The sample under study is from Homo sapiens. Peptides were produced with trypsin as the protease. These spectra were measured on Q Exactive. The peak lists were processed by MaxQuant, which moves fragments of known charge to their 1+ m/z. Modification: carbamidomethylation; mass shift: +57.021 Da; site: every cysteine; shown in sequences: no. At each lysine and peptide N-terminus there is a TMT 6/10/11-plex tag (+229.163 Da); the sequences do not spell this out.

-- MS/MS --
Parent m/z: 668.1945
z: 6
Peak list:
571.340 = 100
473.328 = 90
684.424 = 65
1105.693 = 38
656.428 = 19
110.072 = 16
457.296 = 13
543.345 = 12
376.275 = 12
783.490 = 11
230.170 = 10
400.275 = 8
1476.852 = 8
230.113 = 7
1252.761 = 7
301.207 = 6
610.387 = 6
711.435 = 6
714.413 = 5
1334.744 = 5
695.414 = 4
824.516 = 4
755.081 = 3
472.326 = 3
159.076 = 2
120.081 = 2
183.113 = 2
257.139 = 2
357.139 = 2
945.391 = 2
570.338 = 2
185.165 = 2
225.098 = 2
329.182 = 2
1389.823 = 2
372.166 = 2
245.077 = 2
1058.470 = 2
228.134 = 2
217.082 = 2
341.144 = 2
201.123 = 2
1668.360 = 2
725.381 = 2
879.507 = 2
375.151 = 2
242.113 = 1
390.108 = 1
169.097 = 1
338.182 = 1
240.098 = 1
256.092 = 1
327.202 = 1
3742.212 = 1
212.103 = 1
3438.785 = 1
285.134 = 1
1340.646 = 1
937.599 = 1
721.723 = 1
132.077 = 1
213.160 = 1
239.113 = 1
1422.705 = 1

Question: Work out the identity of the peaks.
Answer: 376.275 = y1 +K, 473.328 = y2 +P, 610.387 = y3 +H, 711.435 = y4 +T, 824.516 = y5 +L, 937.599 = y6 +L, 1105.693 = y8 +PA, 1252.761 = y9 +F, 1389.823 = y10 +H, 695.414 = y10++, 1476.852 = y11 +S, 721.723 = y17+++, 301.207 = b1 +A, 400.275 = b2 +V, 457.296 = b3 +G, 571.340 = b4 +N, 684.424 = b5 +I, 783.490 = b6 +V, 543.345 = a4, 656.428 = a5, 159.076 = internal-TG, 169.097 = internal-PA, 183.113 = internal-VT-H2O, 185.165 = internal-IV-CO, 201.123 = internal-VT, 212.103 = internal-QT-H2O, 213.160 = internal-IV, 217.082 = internal-TD, 225.098 = internal-SH, 228.134 = internal-NI, 230.113 = internal-QT, 239.113 = internal-TH, 245.077 = internal-DE, 257.139 = internal-HF-CO, 285.134 = internal-HF, 327.202 = internal-NIV, 329.182 = internal-TQV, 338.182 = internal-LSH, 372.166 = internal-SHF, 375.151 = internal-TGTD, 390.108 = internal-NCD, 110.072 = Imm-H, 120.081 = Imm-F, 230.170 = intact tag

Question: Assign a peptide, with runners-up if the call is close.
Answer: AVGNIVTGTDEQTQVVLNCDALSHFPALLTHPK 99%

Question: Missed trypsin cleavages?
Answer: No missed sites.

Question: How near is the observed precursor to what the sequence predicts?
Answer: From the calculated m/z, 668.1947, an error of -0.2 ppm follows.

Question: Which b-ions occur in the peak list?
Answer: b1, b2, b3, b4, b5 and b6.